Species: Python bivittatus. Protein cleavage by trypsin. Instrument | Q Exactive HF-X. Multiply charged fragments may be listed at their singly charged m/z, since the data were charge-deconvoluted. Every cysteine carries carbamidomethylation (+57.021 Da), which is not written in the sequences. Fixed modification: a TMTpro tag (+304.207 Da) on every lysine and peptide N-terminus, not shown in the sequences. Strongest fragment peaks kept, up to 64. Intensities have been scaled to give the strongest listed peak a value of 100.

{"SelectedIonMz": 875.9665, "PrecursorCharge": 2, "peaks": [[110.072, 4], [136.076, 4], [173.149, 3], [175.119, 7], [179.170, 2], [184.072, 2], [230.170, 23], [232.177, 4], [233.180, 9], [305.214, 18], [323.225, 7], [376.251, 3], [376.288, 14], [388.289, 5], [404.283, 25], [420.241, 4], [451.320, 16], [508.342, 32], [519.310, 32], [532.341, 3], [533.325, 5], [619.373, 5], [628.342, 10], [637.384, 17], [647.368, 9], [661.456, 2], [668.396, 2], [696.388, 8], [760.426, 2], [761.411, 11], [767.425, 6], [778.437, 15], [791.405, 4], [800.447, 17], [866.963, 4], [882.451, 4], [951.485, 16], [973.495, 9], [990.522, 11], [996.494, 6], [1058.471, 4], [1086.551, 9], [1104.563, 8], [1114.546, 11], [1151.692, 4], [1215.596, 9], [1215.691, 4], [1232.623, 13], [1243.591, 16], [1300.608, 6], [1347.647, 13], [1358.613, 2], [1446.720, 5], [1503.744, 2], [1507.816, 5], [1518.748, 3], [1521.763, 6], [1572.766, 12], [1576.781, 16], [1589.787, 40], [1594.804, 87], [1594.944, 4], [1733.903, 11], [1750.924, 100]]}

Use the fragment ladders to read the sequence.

Precursor at m/z 875.9665 and 2+, hence neutral mass 1749.918 Da.

y ions read from the C-terminal end; the starting point is water plus a proton (19.018):
y1 451.320: +432.302 = K(+304.21)
y2 508.342: +57.022 = G
y3 637.384: +129.042 = E
y4 800.447: +163.063 = Y
y5 990.522: +190.075 = W(+3.99)
y6 1104.563: +114.041 = N
y7 1232.623: +128.060 = Q
y8 1347.647: +115.024 = D
Subtract the last y ion from the whole peptide (MH+): 403.28 = V with the terminal +304.21

The b-ion series, read from the N-terminus, with a start of 1.007 (one proton):
b1 404.283: +403.276 = V with the terminal +304.21
b2 519.310: +115.027 = D
b3 647.368: +128.058 = Q
b4 761.411: +114.043 = N
b5 951.485: +190.074 = W(+3.99)
b6 1114.546: +163.061 = Y
b7 1243.591: +129.045 = E
b8 1300.608: +57.017 = G
Difference between MH+ less water and the last b ion: 432.31 = K(+304.21)

Peptide: VDQNW[+3.9949]YEGK | calculated mass: 1749.918 Da.

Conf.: strong, 90%
Fragment assignments: 136.076 = immonium Y | 305.214 = tag ion | 376.288 = a1 | 404.283 = b1 | 451.320 = y1 | 508.342 = y2 | 519.310 = b2 | 619.373 = a3 | 637.384 = y3 | 647.368 = b3 | 761.411 = b4 | 800.447 = y4 | 866.963 = parent-18^2 | 951.485 = b5 | 973.495 = y5-17 | 990.522 = y5 | 1086.551 = y6-18 | 1104.563 = y6 | 1114.546 = b6 | 1215.596 = y7-17 | 1232.623 = y7 | 1243.591 = b7 | 1300.608 = b8 | 1347.647 = y8 | 1750.924 = parent